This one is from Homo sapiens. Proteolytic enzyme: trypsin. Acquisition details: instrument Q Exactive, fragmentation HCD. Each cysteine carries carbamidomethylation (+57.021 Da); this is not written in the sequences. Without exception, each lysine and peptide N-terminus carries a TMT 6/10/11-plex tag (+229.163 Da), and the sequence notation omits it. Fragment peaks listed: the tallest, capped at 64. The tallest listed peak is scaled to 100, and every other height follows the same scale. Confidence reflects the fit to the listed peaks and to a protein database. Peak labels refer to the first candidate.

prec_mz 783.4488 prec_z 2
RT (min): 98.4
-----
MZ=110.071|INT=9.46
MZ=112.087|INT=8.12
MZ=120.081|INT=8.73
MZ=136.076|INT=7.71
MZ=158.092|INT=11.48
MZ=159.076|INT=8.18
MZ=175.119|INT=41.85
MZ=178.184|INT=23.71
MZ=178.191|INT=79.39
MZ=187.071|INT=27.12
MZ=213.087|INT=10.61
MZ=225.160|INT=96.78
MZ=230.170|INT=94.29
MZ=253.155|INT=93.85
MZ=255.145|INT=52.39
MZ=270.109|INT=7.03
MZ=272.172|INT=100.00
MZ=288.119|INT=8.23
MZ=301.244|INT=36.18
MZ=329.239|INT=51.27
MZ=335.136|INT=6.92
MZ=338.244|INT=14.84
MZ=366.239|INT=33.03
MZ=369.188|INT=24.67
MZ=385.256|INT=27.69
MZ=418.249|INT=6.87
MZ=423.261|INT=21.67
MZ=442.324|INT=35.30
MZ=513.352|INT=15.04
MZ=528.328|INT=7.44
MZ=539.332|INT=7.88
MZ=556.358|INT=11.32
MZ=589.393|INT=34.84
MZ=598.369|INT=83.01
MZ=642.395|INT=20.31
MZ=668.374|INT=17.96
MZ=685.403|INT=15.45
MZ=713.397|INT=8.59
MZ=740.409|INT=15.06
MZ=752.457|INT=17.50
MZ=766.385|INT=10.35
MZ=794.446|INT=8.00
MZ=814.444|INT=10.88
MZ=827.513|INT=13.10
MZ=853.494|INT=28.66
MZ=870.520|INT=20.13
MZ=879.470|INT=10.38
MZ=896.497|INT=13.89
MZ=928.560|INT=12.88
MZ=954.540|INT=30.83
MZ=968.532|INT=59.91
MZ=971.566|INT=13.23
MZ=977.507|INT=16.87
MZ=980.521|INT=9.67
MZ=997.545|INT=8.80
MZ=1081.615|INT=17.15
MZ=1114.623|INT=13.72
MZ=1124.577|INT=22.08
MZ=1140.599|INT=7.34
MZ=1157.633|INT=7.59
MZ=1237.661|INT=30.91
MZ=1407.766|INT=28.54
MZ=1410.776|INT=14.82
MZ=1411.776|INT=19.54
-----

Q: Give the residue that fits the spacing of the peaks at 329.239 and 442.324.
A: Observed difference: 113.085. Matching residue: leucine or isoleucine (L/I). Residue mass: 113.084.

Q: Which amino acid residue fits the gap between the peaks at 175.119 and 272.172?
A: The residue mass of proline (P) is 97.053, which matches the gap of 97.053.

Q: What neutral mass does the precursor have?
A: From (m/z − 1.00728) × 2 we get 1564.883 Da.

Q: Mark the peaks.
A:
- imm R-NH3, 112.087
- imm F, 120.081
- imm Y, 136.076
- y1-NH3, 158.092
- y1, 175.119
- cleaved tag, 230.170
- y2-NH3, 255.145
- y2, 272.172
- a1, 301.244
- b1, 329.239
- y3-NH3, 369.188
- b2, 442.324
- b3, 589.393
- y5, 598.369
- y6, 713.397
- b4, 752.457
- y7, 814.444
- b6, 968.532
- y8, 977.507
- b7, 1081.615
- y9, 1124.577
- y10, 1237.661

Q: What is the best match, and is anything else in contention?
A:
1. VLFYTDLVNPR, probability 0.99

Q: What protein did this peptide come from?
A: Nidogen-2 (NID2, Q14112), residues 1222 to 1232.

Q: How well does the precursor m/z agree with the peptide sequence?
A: Since the calculated m/z is 783.4481, the error works out to +0.9 ppm.

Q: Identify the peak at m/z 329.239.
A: Assignment for m/z 329.239: b1, i.e. the first residue (V), charge 1+.